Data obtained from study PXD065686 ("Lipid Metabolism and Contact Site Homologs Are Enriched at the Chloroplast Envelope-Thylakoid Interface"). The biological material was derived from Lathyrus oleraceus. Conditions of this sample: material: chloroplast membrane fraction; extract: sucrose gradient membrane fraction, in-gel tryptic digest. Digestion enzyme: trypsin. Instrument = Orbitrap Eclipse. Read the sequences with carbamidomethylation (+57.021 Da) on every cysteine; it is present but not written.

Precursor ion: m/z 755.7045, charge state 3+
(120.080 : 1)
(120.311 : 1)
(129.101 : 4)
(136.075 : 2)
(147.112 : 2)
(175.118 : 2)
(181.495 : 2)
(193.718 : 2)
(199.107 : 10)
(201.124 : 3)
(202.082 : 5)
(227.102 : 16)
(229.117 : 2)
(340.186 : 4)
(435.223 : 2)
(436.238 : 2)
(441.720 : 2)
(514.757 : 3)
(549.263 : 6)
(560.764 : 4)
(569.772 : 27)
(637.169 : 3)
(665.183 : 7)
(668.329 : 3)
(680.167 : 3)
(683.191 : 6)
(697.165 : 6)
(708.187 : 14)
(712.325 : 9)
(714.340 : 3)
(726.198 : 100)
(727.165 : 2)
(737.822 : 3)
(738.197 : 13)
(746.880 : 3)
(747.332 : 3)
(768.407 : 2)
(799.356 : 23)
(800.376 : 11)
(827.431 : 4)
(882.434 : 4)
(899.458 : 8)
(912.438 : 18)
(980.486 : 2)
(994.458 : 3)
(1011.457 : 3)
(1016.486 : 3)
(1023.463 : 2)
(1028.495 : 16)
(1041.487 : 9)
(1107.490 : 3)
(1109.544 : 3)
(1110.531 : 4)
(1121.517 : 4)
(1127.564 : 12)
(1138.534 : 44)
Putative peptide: SNLNKENVEVPEISYNSNSK
Conf.: almost certain, 99%
Modified residues: none | Formula: C95H153N27O37 | Error: -0.2 ppm | Taxon: Pisum sativum
Explained peaks: 147.11 -> y1; 435.22 -> y4; 549.26 -> y5; 712.33 -> y6; 799.36 -> y7; 912.44 -> y8; 1041.49 -> y9; 1138.53 -> y10; 569.77 -> y10^2; 202.08 -> b2; 800.38 -> b7; 899.46 -> b8; 1028.50 -> b9; 514.76 -> b9^2; 1127.56 -> b10; 1016.49 -> b18^2; 129.10 -> y1-18; 1023.46 -> y9-18; 1121.52 -> y10-17; 560.76 -> y10-18^2; 668.33 -> b6-18; 882.43 -> b8-17; 441.72 -> b8-17^2; 1011.46 -> b9-17; 1109.54 -> b10-18; 1110.53 -> b10-17; 199.11 -> internal PE-28; 201.12 -> internal IS; 227.10 -> internal PE; 229.12 -> internal VE; 340.19 -> internal PEI; 136.08 -> Imm-Y